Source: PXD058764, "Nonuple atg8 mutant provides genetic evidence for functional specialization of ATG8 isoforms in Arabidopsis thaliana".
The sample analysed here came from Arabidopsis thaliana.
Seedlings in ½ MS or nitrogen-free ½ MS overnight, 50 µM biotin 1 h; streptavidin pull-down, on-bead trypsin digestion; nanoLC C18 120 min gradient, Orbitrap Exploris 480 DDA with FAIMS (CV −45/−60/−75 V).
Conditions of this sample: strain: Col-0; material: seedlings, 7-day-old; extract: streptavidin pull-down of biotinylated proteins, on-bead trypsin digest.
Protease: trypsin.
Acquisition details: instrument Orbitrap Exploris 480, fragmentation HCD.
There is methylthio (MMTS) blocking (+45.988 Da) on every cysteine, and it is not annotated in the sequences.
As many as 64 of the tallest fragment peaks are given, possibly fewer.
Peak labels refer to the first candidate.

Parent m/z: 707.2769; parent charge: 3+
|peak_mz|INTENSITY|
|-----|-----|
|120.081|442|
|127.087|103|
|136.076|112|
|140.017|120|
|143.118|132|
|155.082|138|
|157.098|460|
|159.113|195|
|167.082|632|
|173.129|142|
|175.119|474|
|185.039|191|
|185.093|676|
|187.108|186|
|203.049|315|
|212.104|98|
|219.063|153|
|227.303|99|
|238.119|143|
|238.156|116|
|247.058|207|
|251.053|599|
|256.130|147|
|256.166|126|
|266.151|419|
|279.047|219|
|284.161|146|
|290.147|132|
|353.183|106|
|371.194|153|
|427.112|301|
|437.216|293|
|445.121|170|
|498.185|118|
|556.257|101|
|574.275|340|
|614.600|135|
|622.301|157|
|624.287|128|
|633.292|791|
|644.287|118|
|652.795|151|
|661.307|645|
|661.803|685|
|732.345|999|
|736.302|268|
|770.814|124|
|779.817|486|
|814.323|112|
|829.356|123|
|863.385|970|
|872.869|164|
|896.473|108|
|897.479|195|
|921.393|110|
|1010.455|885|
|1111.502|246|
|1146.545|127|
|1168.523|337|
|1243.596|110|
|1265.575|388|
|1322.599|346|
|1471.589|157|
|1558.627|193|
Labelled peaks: imm F 120.081, int(GP-CO) 127.087, int(GP) 155.082, int(PS-CO) 157.098, int(SV-CO) 159.113, int(PS-H2O) 167.082, y1 175.119, int(PS) 185.093, int(SV) 187.108, int(GPG) 212.104, int(CP-CO) 219.063, int(PGT-H2O) 238.119, int(CP) 247.058, a2 251.053, int(PGT) 256.130, int(PSV-H2O) 266.151, b2 279.047, int(PSV) 284.161, y2 290.147, int(PSVS) 371.194, y3 437.216, b4-H2O 445.121, y9^2 556.257, y4 574.275, y17^3 614.600, y11-H2O^2 624.287, y11^2 633.292, y12-H2O^2 652.795, y5 661.307, y12^2 661.803, y6 732.345, y13^2 736.302, y14-H2O^2 770.814, y14^2 779.817, y15^2 829.356, y7 863.385, y16^2 872.869, y17^2 921.393, y8 1010.455, y9 1111.502, y10 1168.523, y11 1265.575, y12 1322.599, y13 1471.589, y14 1558.627
Suggested sequence: ECPSVSCGPGTFMASHFDR
Probability: 99%
Other contenders: none found
Modifications: only the fixed ones
Theoretical neutral mass: 2118.8090 Da
Mass error: -0.1 ppm
Bond coverage: 17 of 18
Observed mass: 2118.809 Da
Residues whose order the peaks leave open: E1-C2